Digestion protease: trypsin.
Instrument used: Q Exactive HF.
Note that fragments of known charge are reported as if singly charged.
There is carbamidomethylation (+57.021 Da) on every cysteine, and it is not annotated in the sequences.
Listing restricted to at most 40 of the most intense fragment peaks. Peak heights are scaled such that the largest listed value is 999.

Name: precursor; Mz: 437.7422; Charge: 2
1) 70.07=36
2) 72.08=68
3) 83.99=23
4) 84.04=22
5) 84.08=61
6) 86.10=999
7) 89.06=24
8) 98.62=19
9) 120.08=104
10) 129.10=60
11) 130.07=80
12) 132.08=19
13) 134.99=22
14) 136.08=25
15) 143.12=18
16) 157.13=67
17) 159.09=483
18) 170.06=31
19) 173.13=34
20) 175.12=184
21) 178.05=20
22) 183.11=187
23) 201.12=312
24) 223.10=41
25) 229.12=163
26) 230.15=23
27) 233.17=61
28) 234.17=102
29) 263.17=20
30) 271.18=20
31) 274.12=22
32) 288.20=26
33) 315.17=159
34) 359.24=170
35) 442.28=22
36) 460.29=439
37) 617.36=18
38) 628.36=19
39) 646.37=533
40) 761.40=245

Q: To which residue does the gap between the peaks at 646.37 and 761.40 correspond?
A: The residue matching the gap of 115.03 is aspartate (D), residue mass 115.03.

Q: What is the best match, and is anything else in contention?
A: LDWTALR, very high, 99%

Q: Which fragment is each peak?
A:
86.10 immonium L/I
646.37 y5
159.09 immonium W
460.29 y4
201.12 a2
761.40 y6
175.12 y1
359.24 y3
229.12 b2
315.17 y5-17^2+
288.20 y2
442.28 y4-18
271.18 y2-17
628.36 y5-18

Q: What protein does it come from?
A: Multifunctional methyltransferase subunit trm112 (BJF96_g1425, A0A2J8CES9), residues 51 to 57.

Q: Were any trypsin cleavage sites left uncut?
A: Missed cleavages: none.

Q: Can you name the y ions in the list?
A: y1, y2, y3, y4, y5 and y6.

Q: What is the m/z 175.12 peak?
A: Peak at m/z 175.12, assigned y1: the last residue (R), charge 1+.